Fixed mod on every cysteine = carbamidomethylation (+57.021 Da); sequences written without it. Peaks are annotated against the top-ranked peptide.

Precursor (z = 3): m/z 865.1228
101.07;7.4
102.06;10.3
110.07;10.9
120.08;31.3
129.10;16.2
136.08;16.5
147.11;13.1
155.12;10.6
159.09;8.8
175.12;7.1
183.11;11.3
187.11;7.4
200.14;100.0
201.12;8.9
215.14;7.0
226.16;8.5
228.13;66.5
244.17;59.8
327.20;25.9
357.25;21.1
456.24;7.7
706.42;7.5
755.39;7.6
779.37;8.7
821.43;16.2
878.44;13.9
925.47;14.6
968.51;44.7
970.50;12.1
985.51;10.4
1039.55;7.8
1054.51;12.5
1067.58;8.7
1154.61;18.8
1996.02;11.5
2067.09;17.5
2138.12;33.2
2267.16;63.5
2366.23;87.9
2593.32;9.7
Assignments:
- 102.06: imm(E)
- 120.08: imm(F)
- 129.10: y(1)-18
- 136.08: imm(Y)
- 147.11: y(1)
- 183.11: IS-18 internal
- 187.11: SV internal
- 200.14: a(2)
- 201.12: IS internal
- 226.16: y(2)-18
- 228.13: b(2)
- 244.17: y(2)
- 327.20: b(3)
- 357.25: y(3)
- 456.24: b(4)
- 706.42: y(6)
- 821.43: y(7)
- 878.44: b(17)-17^2+
- 968.51: y(8)
- 1039.55: b(10)
- 1067.58: y(9)
- 1154.61: y(10)
- 1996.02: y(18)
- 2067.09: y(19)
- 2138.12: y(20)
- 2267.16: y(21)
- 2366.23: y(22)
Top hit: NIVEAAAVRDISEASVFDSYVLPK
Reliability: confident, 99%
Close rivals: none in contention
PTMs: none
Molecular formula: C116H185N29O38
Calculated monoisotopic mass: 2592.3435 Da
Precursor error: +1.2 ppm
Bonds covered: 14 of 23
Neutral mass: 2592.347 Da
Residues the ladder does not order: N1-I2, A7-D10, I11-A14, S19-V21

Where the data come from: Sample source (organism): Gallus gallus. Sample conditions: material: mitotic chromosome scaffold; silac mix: SMC2 on versus SMC2 off. Digest: trypsin. Instrument: LTQ Orbitrap Velos.